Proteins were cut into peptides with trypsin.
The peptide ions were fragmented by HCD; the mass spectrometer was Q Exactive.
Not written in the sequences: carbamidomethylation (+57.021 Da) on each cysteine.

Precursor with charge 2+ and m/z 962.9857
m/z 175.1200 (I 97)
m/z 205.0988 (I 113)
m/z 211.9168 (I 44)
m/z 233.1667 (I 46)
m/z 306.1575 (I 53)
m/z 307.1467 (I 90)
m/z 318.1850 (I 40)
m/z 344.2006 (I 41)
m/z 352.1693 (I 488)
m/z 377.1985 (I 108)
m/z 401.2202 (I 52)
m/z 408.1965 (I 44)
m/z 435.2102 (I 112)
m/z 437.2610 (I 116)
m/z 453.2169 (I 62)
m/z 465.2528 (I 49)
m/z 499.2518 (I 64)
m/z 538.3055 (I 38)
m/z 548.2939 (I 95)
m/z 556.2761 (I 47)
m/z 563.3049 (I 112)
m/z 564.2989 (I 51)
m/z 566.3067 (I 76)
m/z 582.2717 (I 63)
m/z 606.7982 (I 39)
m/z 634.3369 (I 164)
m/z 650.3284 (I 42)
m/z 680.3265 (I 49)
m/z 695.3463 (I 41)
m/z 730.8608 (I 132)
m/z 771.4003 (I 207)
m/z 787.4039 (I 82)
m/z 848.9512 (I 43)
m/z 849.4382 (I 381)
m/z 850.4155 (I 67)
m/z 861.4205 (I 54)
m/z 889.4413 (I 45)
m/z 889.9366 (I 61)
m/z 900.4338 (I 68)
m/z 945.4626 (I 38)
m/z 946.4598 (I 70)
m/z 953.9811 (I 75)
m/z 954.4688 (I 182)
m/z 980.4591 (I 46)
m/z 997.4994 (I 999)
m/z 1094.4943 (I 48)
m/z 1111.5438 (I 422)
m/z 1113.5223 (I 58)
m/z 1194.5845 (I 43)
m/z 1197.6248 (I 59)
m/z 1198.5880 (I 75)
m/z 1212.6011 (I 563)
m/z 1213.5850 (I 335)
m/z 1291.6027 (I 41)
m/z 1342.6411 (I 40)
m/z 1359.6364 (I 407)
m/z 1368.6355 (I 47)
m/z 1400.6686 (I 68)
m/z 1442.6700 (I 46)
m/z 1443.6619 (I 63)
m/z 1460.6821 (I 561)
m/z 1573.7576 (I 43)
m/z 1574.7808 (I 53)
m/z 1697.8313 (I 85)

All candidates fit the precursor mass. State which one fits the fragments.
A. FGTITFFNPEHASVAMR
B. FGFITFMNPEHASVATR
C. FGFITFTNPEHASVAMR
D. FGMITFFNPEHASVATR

Option: C; peptide: FGFITFTNPEHASVAMR. Matched fragment ions of the b and y series: 14 for A, 14 for B, 25 for C and 3 for D.

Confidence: 99%
Interpreted peaks: 175.1200 y1, 205.0988 b2, 306.1575 y2, 318.1850 int GFI, 352.1693 b3, 377.1985 y3, 437.2610 a4, 465.2528 b4, 499.2518 y9^2+, 538.3055 a5, 548.2939 b5-18, 556.2761 y10^2+, 563.3049 y5, 566.3067 b5, 606.7982 y11^2+, 634.3369 y6, 680.3265 y12^2+, 695.3463 b6-18, 730.8608 y13^2+, 771.4003 y7, 787.4039 y14^2+, 889.4413 y16^2+, 889.9366 y16^2+ isotope, 900.4338 y8, 953.9811 precursor-18^2+, 954.4688 precursor-17^2+, 980.4591 y9-17, 997.4994 y9, 1094.4943 y10-17, 1111.5438 y10, 1194.5845 y11-18, 1212.6011 y11, 1291.6027 b11, 1342.6411 y12-17, 1359.6364 y12, 1442.6700 y13-18, 1443.6619 y13-17, 1460.6821 y13, 1573.7576 y14